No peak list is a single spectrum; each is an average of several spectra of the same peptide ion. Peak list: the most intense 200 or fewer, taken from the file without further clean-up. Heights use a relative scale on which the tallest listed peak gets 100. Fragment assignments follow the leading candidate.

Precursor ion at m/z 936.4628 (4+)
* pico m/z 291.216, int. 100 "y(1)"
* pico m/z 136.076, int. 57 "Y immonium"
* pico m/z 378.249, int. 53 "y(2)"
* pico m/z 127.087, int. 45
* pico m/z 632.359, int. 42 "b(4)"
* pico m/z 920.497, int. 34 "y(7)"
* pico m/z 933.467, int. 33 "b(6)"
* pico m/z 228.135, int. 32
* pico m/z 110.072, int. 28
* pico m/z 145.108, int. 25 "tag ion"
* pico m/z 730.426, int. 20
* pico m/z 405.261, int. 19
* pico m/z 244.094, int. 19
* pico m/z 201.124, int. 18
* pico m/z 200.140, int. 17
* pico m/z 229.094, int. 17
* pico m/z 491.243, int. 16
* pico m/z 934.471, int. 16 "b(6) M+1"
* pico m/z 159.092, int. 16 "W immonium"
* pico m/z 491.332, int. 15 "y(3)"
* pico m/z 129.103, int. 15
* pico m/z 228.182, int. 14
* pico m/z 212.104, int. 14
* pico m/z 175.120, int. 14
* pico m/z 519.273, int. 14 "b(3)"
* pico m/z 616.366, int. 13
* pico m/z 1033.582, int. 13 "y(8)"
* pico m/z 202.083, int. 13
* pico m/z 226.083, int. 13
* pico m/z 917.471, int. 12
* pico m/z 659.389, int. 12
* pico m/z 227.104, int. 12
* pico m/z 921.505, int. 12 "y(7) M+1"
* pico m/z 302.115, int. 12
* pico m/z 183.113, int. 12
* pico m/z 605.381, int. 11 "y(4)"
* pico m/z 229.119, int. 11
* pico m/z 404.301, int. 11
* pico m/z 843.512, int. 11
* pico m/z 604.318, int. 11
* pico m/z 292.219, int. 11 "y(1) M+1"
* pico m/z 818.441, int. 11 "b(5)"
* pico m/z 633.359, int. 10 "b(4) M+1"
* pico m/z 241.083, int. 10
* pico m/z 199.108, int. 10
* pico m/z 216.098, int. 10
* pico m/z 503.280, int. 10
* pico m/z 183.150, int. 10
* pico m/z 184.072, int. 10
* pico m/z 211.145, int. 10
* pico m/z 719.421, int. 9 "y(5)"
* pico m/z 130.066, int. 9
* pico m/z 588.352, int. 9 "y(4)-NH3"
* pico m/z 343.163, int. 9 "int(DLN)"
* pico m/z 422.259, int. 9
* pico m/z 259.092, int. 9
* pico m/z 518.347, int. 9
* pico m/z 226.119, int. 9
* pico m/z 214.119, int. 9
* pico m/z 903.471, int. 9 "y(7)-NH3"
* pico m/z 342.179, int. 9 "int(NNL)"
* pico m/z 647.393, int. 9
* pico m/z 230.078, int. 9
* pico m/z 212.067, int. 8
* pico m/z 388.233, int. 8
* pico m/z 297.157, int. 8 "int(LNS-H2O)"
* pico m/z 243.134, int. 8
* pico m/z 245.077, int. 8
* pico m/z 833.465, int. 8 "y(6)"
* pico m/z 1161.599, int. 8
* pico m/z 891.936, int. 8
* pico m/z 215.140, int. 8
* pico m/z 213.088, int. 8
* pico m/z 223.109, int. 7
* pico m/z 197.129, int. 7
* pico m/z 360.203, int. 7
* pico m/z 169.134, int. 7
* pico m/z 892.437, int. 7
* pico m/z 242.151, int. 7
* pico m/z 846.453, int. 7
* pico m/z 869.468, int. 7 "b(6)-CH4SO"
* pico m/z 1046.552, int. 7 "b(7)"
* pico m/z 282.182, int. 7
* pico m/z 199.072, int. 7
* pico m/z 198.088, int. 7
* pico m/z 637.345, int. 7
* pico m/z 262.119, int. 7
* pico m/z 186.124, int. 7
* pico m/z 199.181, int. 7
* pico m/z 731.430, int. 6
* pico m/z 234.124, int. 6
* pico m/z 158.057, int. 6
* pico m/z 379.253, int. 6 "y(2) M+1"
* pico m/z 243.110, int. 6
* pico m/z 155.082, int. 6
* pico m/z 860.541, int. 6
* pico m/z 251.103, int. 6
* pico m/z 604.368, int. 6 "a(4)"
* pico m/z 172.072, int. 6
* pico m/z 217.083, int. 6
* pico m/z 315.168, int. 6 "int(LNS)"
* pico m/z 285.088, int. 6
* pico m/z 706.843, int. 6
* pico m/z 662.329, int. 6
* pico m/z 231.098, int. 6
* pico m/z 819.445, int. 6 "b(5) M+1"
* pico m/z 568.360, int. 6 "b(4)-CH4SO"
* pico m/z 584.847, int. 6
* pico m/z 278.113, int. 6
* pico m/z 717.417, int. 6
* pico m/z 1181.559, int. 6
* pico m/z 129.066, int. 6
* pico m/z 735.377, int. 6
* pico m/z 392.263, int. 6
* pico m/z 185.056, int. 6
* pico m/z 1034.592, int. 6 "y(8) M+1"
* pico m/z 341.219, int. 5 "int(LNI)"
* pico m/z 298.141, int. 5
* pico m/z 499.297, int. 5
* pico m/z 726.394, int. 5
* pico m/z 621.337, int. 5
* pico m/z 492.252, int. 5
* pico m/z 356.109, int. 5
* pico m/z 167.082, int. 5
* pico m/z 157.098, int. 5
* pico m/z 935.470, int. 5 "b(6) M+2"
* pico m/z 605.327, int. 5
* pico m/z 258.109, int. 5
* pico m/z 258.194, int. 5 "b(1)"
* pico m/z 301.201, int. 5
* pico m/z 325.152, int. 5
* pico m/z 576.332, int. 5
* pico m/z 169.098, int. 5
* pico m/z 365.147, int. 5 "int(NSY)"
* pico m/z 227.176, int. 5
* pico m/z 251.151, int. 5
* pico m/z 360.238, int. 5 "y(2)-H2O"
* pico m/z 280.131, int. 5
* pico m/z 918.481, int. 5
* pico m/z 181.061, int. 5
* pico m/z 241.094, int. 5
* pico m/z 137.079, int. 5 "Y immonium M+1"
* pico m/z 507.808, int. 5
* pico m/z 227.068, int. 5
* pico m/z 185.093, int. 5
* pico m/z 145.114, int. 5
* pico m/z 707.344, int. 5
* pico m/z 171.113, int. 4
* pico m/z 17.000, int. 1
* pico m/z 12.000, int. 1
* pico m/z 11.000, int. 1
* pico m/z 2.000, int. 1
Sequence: [iTRAQ4plex]-IM[Oxidation]NIWDLNILNSYNEEDMNNLISNNNLSK[iTRAQ4plex] (moderate) / [iTRAQ4plex]-IMNIW[Oxidation]DLNILNSYNEEDMNNLISNNNLSK[iTRAQ4plex] (very low)
The peaks do not settle the modification site.

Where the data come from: The sample comes from Plasmodium falciparum. The peptide ions were fragmented by HCD.